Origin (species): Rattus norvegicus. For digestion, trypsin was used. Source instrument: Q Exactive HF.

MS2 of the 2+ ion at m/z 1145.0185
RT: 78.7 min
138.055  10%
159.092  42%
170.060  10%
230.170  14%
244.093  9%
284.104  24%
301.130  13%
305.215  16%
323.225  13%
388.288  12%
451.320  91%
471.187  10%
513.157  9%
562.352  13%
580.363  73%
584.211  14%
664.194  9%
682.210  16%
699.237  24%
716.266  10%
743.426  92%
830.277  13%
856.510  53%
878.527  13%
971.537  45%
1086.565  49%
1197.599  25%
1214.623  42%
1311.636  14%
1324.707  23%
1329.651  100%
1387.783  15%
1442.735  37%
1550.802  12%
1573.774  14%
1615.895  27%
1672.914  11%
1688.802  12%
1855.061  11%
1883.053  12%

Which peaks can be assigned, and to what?
451.320,y1 +K[+304.2071]
580.363,y2 +E
743.426,y3 +Y
856.510,y4 +L
971.537,y5 +D
1086.565,y6 +D
1214.623,y7 +Q
1329.651,y8 +D
1442.735,y9 +I
1573.774,y10 +M
1688.802,y11 +D
301.130,b2 +WN
716.266,b6
562.352,y2-H2O
1197.599,y7-NH3
1311.636,y8-H2O
284.104,b2-NH3
584.211,b5-NH3
699.237,b6-NH3
830.277,b7-NH3
244.093,internal-NE
159.092,imm(W)
305.215,whole tag

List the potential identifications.
WNGNEDMIDQDDLYEK[+304.2071]
Match probability: 0.99

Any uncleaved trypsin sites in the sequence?
No site was missed.

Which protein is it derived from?
Prenylcysteine oxidase 1 (Pcyox1, Q99ML5), residues 484 to 499.

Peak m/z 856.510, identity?
Identity of m/z 856.510: y4 - the last 4 residues (LYEK), charge 1+.